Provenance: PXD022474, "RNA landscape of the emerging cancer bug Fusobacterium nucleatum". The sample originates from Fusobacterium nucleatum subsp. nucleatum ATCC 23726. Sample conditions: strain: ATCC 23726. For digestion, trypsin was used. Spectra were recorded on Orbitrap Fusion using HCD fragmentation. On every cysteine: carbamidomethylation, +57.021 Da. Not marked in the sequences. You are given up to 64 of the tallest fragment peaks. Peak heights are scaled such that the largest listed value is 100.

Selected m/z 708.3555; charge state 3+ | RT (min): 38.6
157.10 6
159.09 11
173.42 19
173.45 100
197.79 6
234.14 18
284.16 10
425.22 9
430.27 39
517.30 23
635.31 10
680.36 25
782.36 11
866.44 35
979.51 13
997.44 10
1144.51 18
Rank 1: DLKDYFSQFIWYSPVSK [very high, 99%]
Mods: none | Chemical formula: C103H143N21O28 | Theoretical neutral mass: 2122.0411 Da | Error: +1.7 ppm | Intensity explained: 61% | Measured neutral mass: 2122.045 Da
Interpreted peaks:
234.14 y2
430.27 y4
517.30 y5
680.36 y6
866.44 y7
979.51 y8
635.31 b5
782.36 b6
997.44 b8
1144.51 b9
425.22 y7-17^2+
159.09 imm W